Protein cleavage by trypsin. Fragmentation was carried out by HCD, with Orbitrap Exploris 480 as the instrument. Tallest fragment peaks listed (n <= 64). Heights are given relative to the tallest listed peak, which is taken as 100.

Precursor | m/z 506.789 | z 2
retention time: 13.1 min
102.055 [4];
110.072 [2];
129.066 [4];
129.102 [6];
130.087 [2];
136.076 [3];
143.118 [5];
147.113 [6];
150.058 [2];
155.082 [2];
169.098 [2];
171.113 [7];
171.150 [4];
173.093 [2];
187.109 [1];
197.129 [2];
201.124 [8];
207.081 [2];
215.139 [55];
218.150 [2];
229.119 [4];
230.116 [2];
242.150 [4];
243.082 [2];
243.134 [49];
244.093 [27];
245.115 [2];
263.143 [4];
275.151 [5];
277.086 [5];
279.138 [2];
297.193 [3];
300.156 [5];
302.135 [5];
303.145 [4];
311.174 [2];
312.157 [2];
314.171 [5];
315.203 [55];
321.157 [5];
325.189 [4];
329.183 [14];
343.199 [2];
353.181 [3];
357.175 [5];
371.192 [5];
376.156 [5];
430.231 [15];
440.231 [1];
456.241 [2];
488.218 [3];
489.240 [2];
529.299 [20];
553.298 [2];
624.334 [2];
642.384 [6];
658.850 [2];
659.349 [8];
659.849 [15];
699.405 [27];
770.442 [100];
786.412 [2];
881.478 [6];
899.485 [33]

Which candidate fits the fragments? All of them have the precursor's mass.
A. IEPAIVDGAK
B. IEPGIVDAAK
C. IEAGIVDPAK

C
Matched b and y ions: 5 for A, 5 for B and 12 for C.

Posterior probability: 0.99
Fragment matches:
  102.055 imm. E
  129.066 internal-AG
  129.102 y1-H2O
  130.087 y1-NH3
  143.118 internal-GI-CO
  147.113 y1
  169.098 internal-PA
  171.113 internal-GI
  201.124 y2-NH3
  215.139 a2
  218.150 y2
  242.150 internal-AGI
  243.134 b2
  297.193 y3-H2O
  312.157 internal-VDP
  314.171 b3
  315.203 y3
  343.199 a4
  353.181 b4-H2O
  371.192 b4
  430.231 y4
  529.299 y5
  642.384 y6
  699.405 y7
  770.442 y8
  881.478 y9-H2O
  899.485 y9